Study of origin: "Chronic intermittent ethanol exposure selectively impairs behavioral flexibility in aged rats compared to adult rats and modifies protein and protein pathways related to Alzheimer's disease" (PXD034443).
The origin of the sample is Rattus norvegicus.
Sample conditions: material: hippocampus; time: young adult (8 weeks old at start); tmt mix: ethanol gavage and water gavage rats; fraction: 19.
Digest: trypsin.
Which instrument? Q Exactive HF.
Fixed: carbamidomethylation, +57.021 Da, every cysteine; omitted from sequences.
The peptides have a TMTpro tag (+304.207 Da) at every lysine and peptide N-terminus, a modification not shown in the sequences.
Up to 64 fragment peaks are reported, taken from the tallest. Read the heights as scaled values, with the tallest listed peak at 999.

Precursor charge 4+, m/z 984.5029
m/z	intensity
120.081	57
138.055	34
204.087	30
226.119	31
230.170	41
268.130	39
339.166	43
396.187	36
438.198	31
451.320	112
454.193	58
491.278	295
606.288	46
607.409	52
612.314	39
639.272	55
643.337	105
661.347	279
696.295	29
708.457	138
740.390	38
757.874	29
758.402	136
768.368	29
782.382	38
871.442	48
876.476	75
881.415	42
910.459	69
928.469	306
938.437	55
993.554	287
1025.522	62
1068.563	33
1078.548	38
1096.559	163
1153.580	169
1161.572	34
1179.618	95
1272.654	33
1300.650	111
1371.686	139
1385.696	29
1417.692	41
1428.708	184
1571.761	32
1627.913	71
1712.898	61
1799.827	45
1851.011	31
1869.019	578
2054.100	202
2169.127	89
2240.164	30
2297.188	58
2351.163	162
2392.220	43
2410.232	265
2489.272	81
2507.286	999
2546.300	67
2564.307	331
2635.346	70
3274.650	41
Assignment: GEP(ox)GPP(ox)GPAGFAGP(ox)P(ox)GADGQP(ox)GAKGEP(ox)GDTGVK (prob. 75%)
Measured neutral mass: 3933.982 Da
Annotation:
m/z 451.320: y1
m/z 607.409: y3
m/z 708.457: y4
m/z 993.554: y7
m/z 1179.618: y9
m/z 2507.286: y20
m/z 2564.307: y21
m/z 2635.346: y22
m/z 3274.650: y29
m/z 491.278: b2
m/z 661.347: b4
m/z 758.402: b5
m/z 871.442: b6
m/z 928.469: b7
m/z 1025.522: b8
m/z 1096.559: b9
m/z 1153.580: b10
m/z 1300.650: b11
m/z 1371.686: b12
m/z 1428.708: b13
m/z 1068.563: y16-NH3++
m/z 2489.272: y20-H2O
m/z 2546.300: y21-H2O
m/z 643.337: b4-H2O
m/z 740.390: b5-H2O
m/z 910.459: b7-H2O
m/z 1078.548: b9-H2O
m/z 1272.654: a11
m/z 226.119: internal GPA
m/z 268.130: internal P(ox)GP
m/z 339.166: internal P(ox)GPA
m/z 396.187: internal P(ox)GPAG
m/z 438.198: internal P(ox)GPP(ox)G
m/z 120.081: Imm-F